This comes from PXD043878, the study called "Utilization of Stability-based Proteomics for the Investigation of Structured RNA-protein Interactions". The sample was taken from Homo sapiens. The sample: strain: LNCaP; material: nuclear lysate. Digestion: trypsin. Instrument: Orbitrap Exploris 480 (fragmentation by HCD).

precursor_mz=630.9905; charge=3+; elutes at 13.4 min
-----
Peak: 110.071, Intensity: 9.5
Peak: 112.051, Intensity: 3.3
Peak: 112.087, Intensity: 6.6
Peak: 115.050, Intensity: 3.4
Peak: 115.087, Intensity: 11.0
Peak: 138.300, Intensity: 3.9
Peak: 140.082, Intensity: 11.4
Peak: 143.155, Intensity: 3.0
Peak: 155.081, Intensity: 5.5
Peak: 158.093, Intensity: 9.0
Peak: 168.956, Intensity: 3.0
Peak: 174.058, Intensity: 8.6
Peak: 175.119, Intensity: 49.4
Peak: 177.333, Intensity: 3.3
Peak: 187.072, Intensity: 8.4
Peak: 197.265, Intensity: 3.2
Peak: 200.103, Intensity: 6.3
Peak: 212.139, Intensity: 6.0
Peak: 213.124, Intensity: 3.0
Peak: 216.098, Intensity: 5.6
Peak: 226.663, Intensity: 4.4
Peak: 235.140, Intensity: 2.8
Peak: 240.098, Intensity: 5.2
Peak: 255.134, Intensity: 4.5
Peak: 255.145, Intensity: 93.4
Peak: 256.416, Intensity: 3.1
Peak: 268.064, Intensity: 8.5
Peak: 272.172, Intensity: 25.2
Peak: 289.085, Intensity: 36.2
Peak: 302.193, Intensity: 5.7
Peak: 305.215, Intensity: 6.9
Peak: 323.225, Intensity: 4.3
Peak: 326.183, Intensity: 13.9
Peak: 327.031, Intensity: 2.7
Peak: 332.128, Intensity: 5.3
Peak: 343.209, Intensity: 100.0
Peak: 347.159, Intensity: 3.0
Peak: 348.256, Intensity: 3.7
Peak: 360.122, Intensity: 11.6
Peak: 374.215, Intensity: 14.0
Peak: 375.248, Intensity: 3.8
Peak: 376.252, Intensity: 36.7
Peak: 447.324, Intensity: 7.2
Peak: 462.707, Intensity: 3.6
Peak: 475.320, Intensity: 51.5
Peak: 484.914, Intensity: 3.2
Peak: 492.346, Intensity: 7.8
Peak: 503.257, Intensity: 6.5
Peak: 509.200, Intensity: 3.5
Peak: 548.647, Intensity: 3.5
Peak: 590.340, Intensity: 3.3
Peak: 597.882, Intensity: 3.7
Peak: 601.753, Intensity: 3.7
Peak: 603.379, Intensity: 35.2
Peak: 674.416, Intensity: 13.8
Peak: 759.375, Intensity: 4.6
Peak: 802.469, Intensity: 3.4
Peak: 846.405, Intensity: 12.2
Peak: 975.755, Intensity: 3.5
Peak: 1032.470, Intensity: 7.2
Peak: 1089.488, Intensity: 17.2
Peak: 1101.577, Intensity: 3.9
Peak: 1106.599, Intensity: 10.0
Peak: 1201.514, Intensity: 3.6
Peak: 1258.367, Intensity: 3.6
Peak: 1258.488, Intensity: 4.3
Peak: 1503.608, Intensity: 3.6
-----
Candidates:
1. (+304.21)-AVQAQGGESQQEAQR	99%
Formula: C70[13C]7H128N24[15N]2O29
Theoretical neutral mass: 1889.9516 Da
Precursor error: -1.0 ppm
Bond coverage: 11 of 14
Source protein: Nuclear mitotic apparatus protein 1 (NUMA1, Q14980)
Residues: 1574-1588
Taxon: Homo sapiens
Precursor neutral mass: 1889.950 Da
Order taken from the database: G7-E8, A13-Q14
Peak identities:
475.320	b2+
175.119	y1+
376.252	b1+
603.379	b3+
1089.488	y10+
374.215	y3+
674.416	b4+
846.405	y7+
158.093	y1-NH3+
1032.470	y9+
447.324	a2+
305.215	cleaved tag
112.087	imm. R-NH3
503.257	y4+
759.375	y6+
348.256	a1+
802.469	b5+